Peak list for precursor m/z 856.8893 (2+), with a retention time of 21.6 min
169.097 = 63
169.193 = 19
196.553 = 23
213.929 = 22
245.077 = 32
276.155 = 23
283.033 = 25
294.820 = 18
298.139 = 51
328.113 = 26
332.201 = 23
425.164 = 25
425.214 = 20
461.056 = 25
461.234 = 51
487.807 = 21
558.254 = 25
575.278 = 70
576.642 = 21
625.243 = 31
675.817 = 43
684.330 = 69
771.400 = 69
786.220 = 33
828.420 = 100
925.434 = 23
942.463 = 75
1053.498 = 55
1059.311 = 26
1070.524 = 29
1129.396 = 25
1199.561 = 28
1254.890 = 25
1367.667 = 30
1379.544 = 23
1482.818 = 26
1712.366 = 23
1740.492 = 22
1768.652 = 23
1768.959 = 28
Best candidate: EDTPAEQNGPVNGQEK, probability 99%
Chemical formula: C69H109N21O30 | Mass error: -0.5 ppm | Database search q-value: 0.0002 | Source protein: Heat shock protein 4b (HSPA4, A0A671WZR4) | Species: Sparus aurata | Precursor neutral mass: 1711.764 Da | Order not shown by the fragments: E1-D2, P4-A5, P10-V11, G13-Q14, E15-K16
Labelled peaks: 169.097 is PA internal; 245.077 is b2; 276.155 is y2; 298.139 is PAE internal; 328.113 is b3-H2O; 425.164 is b4-H2O; 461.234 is y4; 558.254 is y5-NH3; 575.278 is y5; 625.243 is b6-H2O; 675.817 is y13-NH3²⁺; 684.330 is y13²⁺; 771.400 is y7; 828.420 is y8; 925.434 is y9-NH3; 942.463 is y9; 1053.498 is y10-NH3; 1070.524 is y10; 1199.561 is y11; 1367.667 is y13

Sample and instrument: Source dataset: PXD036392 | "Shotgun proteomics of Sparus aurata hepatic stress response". Taxon: Sparus aurata. Label-free shotgun proteomics of gilthead seabream liver to characterise the hepatic stress response. Three separate trials (overcrowding, repeated net handling with air exposure, and hypoxia) each compared a control group with a challenged group in triplicate tanks, with two fish sampled per tank. Conditions of this sample: material: liver; trial: hypoxia; time: 48 h. Digestion protease: trypsin. Acquired on Q Exactive.